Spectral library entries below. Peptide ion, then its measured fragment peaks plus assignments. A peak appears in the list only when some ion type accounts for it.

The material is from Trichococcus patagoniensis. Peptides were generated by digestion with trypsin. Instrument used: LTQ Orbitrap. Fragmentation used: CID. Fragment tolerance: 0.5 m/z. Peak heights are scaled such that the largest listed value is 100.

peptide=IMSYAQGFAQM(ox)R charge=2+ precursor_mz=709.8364
<244.82, 5> "b2"
<321.99, 8> "y2"
<331.81, 6> "b3"
<450.12, 17> "y3"
<521.19, 67> "y4"
<543.94, 10> "y9^2"
<565.95, 11> "b5"
<578.66, 9> "y10-H2O^2"
<587.72, 46> "y10^2"
<653.22, 12> "y11^2"
<668.18, 25> "y5"
<693.87, 39> "b6"
<700.55, 47> "prec-H2O^2"
<725.13, 100> "y6"
<726.13, 4> "y6 iso1"
<751.32, 4> "b7"
<853.34, 56> "y7"
<907.33, 4> "y8-NH3"
<924.39, 39> "y8"
<951.25, 6> "b9-H2O"
<969.03, 10> "b9"
<1087.18, 17> "y9"
<1174.22, 49> "y10"
Confidence: 0.99

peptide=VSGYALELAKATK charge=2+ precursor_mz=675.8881
<447.33, 30> "y4"
<626.22, 29> "y12^2"
<631.28, 100> "y6"
<760.27, 68> "y7"
Confidence: 0.99